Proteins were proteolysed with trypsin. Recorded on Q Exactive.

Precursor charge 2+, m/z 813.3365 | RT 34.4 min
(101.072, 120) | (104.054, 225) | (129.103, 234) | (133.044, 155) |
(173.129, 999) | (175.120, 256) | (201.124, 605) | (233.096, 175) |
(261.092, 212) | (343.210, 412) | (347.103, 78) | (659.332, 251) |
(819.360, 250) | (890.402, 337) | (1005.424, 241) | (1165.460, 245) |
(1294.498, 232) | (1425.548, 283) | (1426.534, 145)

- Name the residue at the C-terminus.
  Arginine (R)

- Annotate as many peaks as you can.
  101.072 Q immonium | 104.054 M immonium | 133.044 C(cam) immonium | 173.129 a2 | 175.120 y1 | 201.124 b2 | 233.096 int(ME-CO) | 261.092 int(ME) | 343.210 y3 | 347.103 int(C[Carbamidomethyl]DA) | 659.332 y6 | 819.360 y7 | 890.402 y8 | 1005.424 y9 | 1165.460 y10 | 1294.498 y11 | 1425.548 y12

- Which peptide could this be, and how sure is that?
  TVMEC[Carbamidomethyl]DAC[Carbamidomethyl]GMQPAR (firm, 99%)

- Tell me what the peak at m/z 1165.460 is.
  m/z 1165.460 = y10; the last 10 residues (CDACGMQPAR), charge 1+.